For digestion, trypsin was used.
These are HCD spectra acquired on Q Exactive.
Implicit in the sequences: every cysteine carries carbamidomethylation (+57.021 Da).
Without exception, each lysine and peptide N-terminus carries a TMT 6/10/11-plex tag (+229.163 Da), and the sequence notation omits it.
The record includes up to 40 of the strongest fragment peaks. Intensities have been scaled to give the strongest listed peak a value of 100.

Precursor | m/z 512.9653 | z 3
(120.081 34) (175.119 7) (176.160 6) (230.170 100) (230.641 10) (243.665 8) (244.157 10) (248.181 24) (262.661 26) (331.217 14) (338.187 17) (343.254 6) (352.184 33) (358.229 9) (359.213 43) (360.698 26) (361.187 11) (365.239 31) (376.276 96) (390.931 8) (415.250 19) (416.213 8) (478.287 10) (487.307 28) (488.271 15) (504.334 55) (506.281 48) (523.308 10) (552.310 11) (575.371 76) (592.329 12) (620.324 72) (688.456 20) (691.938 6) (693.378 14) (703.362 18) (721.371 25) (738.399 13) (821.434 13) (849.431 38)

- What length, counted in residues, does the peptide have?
  The peptide has 9 residues.

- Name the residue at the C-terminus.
  Lysine [K].

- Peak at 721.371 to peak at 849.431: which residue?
  Measured gap 128.060 versus residue mass 128.059: a match to glutamine (Q).

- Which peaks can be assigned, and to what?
  230.170  whole tag
376.276  y1
575.371  y3
620.324  b3
504.334  y2
506.281  b2
359.213  b1
849.431  b5
120.081  F immonium
487.307  y2-NH3
721.371  b4
688.456  y4
703.362  b4-H2O
488.271  b2-H2O
331.217  a1
693.378  a4
821.434  a5
592.329  a3
478.287  a2
244.157  y2-NH3++

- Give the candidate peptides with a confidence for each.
  EFNTQLAQK
Confidence: almost certain
Close rivals: none in contention

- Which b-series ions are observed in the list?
  b1, b2, b3, b4 and b5.

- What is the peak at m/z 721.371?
  The signal at m/z 721.371 corresponds to b4, namely the first 4 residues (EFNT), charge 1+.

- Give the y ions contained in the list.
  y1, y2, y3 and y4.